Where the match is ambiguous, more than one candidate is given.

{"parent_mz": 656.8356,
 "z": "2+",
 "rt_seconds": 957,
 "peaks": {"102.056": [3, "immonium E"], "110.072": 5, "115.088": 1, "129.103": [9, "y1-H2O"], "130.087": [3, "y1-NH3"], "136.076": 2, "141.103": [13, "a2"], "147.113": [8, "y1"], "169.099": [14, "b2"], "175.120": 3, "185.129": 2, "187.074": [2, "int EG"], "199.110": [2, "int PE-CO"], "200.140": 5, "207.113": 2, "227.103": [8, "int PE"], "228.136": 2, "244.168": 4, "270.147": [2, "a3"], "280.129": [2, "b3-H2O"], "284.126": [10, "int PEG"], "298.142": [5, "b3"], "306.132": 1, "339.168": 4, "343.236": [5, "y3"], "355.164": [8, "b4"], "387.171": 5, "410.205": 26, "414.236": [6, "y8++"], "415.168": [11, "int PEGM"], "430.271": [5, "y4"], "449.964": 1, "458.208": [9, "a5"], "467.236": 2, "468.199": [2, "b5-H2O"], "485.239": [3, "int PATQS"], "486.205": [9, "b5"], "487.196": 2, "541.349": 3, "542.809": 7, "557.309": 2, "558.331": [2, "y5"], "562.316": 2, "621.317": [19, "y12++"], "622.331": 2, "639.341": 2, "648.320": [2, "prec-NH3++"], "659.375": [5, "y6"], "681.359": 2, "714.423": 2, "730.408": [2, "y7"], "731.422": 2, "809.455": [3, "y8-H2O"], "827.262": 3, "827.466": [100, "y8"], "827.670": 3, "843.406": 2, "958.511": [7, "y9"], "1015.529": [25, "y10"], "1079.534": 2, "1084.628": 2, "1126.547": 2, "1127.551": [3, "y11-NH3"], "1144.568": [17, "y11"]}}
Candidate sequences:
* APEGMPATQSPVK	99%
Molecular formula: C56H93N15O19S; Monoisotopic mass: 1311.6493 Da; Precursor mass error: +5.6 ppm; Bond coverage: 11 of 12; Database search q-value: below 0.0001; Stretches of unproven order: P11-V12

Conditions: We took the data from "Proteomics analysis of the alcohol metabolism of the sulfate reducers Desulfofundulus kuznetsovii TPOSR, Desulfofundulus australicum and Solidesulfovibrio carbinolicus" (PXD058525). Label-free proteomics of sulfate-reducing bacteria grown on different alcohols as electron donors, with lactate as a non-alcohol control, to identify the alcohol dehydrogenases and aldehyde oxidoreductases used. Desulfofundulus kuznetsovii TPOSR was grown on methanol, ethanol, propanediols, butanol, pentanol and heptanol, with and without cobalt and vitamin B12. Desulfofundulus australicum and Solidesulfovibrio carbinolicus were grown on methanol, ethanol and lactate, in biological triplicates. Conditions of this sample: material: cells; genotype: wild type; treatment: electron donor: methanol; dose: 20 mM; medium: sulfate basal medium with cobalt and vitamin B12; time: mid-exponential phase. The digestion used trypsin. Acquisition: HCD on Orbitrap Exploris 480.